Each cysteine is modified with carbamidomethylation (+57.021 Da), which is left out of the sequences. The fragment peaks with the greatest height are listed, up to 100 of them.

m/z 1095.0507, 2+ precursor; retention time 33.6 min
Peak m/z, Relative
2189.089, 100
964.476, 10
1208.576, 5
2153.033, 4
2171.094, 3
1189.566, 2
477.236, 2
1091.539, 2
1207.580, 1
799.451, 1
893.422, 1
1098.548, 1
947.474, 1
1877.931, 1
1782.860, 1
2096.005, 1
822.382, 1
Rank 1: VGSTLIDIDVDEATAAATQGGGK
Confidence in the match: 60%
Not ruled out: other (40%)
Precursor neutral mass: 2188.087 Da
Annotated peaks:
2189.089 prec
964.476 y_20-H2O^2
799.451 b_8

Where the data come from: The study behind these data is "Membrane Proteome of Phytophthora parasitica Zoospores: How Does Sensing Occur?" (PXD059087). The sample comes from Phytophthora nicotianae. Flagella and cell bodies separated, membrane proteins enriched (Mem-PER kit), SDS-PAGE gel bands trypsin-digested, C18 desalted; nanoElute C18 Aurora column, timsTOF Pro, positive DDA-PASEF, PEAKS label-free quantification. Conditions of this sample: material: zoospore flagella membrane fraction; time: zoospore stage; medium: V8 liquid medium, then 2% water agar for 7 days, zoospores released in water; extract: membrane-enriched (Mem-PER), SDS-PAGE gel band in-gel tryptic digest. Proteins were proteolysed with trypsin. The peptides were measured on timsTOF Pro.